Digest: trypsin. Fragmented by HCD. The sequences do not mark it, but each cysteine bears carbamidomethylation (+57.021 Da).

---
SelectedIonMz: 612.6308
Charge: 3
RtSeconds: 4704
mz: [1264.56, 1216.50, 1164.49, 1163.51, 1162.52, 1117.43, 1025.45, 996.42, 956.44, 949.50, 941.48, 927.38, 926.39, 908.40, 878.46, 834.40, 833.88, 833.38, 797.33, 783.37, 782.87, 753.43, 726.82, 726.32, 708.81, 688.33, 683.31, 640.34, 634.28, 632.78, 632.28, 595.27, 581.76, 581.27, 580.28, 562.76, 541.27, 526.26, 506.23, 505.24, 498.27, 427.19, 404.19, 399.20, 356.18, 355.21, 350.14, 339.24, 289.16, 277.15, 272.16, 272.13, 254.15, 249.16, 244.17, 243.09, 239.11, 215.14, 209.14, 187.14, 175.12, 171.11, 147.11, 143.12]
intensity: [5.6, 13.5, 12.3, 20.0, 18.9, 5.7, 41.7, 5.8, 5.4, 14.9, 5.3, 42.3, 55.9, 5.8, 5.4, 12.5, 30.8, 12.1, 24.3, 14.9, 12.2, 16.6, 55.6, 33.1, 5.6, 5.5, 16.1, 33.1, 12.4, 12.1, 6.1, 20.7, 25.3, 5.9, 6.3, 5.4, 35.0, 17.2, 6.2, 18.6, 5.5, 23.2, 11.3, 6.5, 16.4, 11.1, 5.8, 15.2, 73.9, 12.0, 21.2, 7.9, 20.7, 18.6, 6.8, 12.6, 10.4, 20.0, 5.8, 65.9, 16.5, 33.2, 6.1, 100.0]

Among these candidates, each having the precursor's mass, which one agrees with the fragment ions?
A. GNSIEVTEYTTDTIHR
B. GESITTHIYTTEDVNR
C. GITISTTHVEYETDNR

Best fit: C
Matched b and y ions: 1 for A, 3 for B and 16 for C.

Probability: 99%
Fragment matches: a2 = 143.12; b2 = 171.11; y1 = 175.12; internal IT-CO = 187.14; internal IT = 215.14; internal TH = 239.11; a3 = 244.17; b3-H2O = 254.15; y2-NH3 = 272.13; b3 = 272.16; y2 = 289.16; y3 = 404.19; internal STTH = 427.19; y4 = 505.24; y9 2+ = 581.76; y10 2+ = 632.28; y5 = 634.28; y12 2+ = 726.32; y12 2+ M+1 = 726.82; y13 2+ = 782.87; y13 2+ M+1 = 783.37; y6 = 797.33; y14 2+ = 833.38; y7 = 926.39; y8 = 1025.45; y9 = 1162.52